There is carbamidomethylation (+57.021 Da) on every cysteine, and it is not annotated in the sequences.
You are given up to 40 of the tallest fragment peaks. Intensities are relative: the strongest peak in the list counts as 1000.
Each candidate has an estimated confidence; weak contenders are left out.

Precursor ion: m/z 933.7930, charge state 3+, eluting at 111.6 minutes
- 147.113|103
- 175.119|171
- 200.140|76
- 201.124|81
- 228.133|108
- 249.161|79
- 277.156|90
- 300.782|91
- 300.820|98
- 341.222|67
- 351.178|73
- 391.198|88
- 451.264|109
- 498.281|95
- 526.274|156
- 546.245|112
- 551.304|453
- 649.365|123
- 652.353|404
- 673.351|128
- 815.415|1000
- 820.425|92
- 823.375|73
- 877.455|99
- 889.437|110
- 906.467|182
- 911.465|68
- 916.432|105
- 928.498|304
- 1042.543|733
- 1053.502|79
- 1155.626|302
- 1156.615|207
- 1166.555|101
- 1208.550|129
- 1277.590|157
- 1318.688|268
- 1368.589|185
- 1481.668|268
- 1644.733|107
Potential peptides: {"LTVHPTPMSEDCLYLNIYTPAHAR": 0.99}
Chemical formula: C124H191N33O37S2; Theoretical neutral mass: 2798.3520 Da; Bond coverage: 14 of 23; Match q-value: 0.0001; Order not fixed by the main ion series: L1-H4, P5-T6, P7-M8, S9-D11, P20-H22
Peak identities: {"y7": 815.415, "y9": 1042.543, "y5": 551.304, "y6": 652.353, "y8": 928.498, "y10": 1155.626, "b13": 1481.668, "y11": 1318.688, "b12": 1368.589, "y1": 175.119, "b22++": 1277.590, "b11": 1208.550, "b6": 649.365, "b4": 451.264, "internal LN": 228.133, "b14": 1644.733, "y20-NH3++": 1166.555, "b8": 877.455, "internal LY": 277.156, "internal YLN": 391.198, "internal TV": 201.124, "internal LY-CO": 249.161, "internal LN-CO": 200.140, "y8-NH3": 911.465}

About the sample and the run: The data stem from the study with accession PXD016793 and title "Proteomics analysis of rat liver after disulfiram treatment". Source species: Rattus norvegicus. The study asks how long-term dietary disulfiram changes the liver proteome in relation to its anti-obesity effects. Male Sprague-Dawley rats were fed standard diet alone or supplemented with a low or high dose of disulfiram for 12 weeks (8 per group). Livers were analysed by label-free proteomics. Conditions of this sample: strain: Sprague-Dawley; material: liver; treatment: disulfiram; dose: 100 mg/kg body weight; medium: standard diet; time: 12 weeks. Protease used: trypsin. The instrument in this experiment was Q Exactive; ions were fragmented by HCD.